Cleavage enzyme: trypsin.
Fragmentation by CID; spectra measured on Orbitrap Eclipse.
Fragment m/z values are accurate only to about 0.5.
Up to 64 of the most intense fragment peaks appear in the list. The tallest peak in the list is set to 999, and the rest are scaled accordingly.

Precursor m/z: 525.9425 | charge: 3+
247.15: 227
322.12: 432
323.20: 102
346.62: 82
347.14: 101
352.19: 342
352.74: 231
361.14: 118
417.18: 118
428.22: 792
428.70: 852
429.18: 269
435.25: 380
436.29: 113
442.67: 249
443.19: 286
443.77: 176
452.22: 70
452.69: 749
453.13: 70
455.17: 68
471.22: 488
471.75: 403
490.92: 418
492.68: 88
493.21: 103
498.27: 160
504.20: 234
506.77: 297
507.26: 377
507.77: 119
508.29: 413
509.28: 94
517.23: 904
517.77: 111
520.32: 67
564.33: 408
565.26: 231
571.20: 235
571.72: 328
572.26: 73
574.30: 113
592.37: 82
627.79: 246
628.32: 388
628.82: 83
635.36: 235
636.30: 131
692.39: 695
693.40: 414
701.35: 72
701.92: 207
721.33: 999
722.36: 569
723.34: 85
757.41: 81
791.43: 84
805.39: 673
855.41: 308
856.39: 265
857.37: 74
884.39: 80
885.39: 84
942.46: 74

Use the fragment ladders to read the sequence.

At charge 3+, a precursor m/z of 525.9425 gives a neutral mass of 1574.806 Da.

y-ion ladder, read starting at the C-terminus, from H2O plus a proton (19.018):
y2 322.12: +303.10 = a gap that could be F + R, or M(+15.99) + R
y3 435.25: +113.13 = L/I
y4 564.33: +129.08 = E
y5 635.36: +71.03 = A
y6 692.39: +57.03 = G
y7 855.41: +163.02 = Y
Step from the final y ion to the whole peptide (MH+): 720.40 = residues not identified by this step

b ladder, starting at 1.007 for a proton, read from the N-terminus:
b2 592.37: +591.36 = a gap that could be M + R, or T + W, after taking off the terminal +304.21
b3 721.33: +128.96 = E
b4 884.39: +163.06 = Y

Combined: (591.36 Da)EYGAEL(303.10 Da). These steps give only the mass of each gap. Leu and Ile weigh the same, so both are written L.

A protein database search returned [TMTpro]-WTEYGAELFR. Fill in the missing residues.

- [TMTpro]-WT: calculated 591.334, observed 591.36
- FR: calculated 303.170, observed 303.10
Calculated mass 1574.805 Da; observed 1574.806 Da.

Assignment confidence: 0.99
Interpreted peaks:
  322.12 y2
  435.25 y3
  564.33 y4
  635.36 y5
  692.39 y6
  347.14 y6++
  855.41 y7
  428.70 y7++
  493.21 y8++
  592.37 b2
  721.33 b3
  884.39 b4
  471.22 b5++
  506.77 b6++
  571.72 b7++
  628.32 b8++
  701.35 b9++
  574.30 b2-H2O
  436.29 y3 13C
  722.36 b3 13C